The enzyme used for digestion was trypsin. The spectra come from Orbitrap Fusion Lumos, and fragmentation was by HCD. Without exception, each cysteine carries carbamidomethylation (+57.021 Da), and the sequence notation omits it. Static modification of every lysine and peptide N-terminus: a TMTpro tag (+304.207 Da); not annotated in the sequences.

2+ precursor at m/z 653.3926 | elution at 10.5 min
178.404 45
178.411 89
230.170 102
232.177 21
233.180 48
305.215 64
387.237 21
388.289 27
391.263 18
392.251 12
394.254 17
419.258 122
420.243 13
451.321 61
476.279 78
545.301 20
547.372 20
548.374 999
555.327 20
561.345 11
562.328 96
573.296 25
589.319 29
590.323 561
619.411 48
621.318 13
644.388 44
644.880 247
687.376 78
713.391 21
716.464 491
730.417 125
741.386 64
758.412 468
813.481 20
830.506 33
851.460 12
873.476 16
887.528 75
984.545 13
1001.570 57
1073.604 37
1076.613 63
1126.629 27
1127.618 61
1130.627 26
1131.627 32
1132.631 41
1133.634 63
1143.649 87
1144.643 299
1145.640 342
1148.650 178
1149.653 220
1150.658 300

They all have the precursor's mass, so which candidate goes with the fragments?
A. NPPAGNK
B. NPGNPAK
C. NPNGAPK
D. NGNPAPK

Candidate D.

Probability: 99%
Interpreted peaks:
548.374 y2
590.323 b3
716.464 y4
758.412 b5
644.880 precursor-NH3²⁺
730.417 a5
419.258 b1
562.328 a3
476.279 b2
687.376 b4
887.528 y6
305.215 whole tag
741.386 b5-NH3
451.321 y1
619.411 y3
644.388 precursor-H2O²⁺
830.506 y5
573.296 b3-NH3
813.481 y5-NH3
391.263 a1